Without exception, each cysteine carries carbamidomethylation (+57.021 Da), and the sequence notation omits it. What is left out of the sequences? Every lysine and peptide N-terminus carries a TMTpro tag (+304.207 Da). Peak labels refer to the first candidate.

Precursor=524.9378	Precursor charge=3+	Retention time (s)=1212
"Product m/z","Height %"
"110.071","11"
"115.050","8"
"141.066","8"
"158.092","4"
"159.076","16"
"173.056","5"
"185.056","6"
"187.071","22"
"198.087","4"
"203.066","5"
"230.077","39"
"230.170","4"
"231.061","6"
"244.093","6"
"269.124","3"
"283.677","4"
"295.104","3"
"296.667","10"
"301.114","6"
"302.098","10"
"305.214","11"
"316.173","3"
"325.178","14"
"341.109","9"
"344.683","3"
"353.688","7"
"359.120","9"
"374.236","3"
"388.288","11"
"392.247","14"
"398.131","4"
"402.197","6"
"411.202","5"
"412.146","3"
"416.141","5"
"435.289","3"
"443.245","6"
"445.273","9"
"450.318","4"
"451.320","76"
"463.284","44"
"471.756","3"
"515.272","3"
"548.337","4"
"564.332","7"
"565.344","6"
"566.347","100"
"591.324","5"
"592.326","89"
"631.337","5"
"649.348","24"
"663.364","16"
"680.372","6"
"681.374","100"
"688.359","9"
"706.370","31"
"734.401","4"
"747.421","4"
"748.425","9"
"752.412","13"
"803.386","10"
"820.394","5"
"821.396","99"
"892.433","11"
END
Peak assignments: 451.32 y1, 566.35 y2, 283.68 y2(2+), 681.37 y3, 752.41 y4, 392.25 b1, 463.28 b2, 592.33 b3, 649.35 b4, 706.37 b5, 821.40 b6, 892.43 b7, 548.34 y2-H2O, 663.36 y3-H2O, 734.40 y4-H2O, 445.27 b2-H2O, 631.34 b4-H2O, 688.36 b5-H2O, 803.39 b6-H2O, 435.29 a2, 564.33 a3, 115.05 GG internal, 159.08 EG-CO internal, 173.06 GD internal, 187.07 EG internal, 203.07 DD-CO internal, 230.08 GGD internal, 231.06 DD internal, 244.09 EGG internal, 301.11 GGDA internal, 302.10 DAD internal, 359.12 EGGD internal, 305.21 tag ion
Putative peptide: SAEGGDADDK (99%)
Modified residues: only the fixed ones; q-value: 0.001; Source protein: Plasma membrane calcium-transporting ATPase 2 (Atp2b2, Q9R0K7); Protein's organism: Mus musculus; Measured neutral mass: 1571.792 Da; Order taken from the database: none

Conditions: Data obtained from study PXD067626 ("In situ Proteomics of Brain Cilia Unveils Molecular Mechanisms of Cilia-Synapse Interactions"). Species: Mus musculus. The sample: extract: streptavidin-enriched biotinylated proteins. Enzyme: trypsin. Peptide fragmentation: HCD.